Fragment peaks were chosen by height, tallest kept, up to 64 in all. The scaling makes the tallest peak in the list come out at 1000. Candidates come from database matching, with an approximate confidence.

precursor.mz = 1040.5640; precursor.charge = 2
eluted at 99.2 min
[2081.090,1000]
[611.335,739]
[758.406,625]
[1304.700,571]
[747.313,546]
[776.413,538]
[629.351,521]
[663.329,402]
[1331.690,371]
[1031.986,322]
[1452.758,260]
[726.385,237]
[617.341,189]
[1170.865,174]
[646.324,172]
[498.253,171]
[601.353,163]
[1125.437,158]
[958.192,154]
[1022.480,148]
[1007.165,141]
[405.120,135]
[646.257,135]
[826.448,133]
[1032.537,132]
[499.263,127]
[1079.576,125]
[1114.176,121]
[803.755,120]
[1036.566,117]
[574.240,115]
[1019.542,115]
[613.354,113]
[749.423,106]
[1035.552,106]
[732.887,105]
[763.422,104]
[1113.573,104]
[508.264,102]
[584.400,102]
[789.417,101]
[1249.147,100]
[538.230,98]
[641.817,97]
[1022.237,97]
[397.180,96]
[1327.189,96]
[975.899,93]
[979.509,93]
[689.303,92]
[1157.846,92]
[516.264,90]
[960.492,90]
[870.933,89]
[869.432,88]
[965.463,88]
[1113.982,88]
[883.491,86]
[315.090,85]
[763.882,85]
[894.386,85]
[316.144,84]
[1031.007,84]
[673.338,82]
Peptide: TDVLSLFPATFVTATMIPR, fairly confident
Theoretical neutral mass: 2079.1074 Da; Precursor mass error: +2.9 ppm; Share of listed intensity explained: 37%; Order not fixed by the main ion series: T1-V3, P8-T10, F11-V12, T13-A14, T15-R19
Interpreted peaks: y5 at 617.341 | y7 +TA at 789.417 | y9 +FV at 1035.552 | y12 +PAT at 1304.700 | y13^2 +F at 726.385 | y15^2 +SL at 826.448 | b3 +TDV at 316.144 | b5 +LS at 516.264 | b6 +L at 629.351 | b7 +F at 776.413 | y4-NH3 at 499.263 | b5-H2O at 498.253 | b6-H2O at 611.335 | b7-H2O at 758.406 | a6 at 601.353

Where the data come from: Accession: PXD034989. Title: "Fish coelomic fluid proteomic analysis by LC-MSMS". Protease used: trypsin. MS used: timsTOF Pro.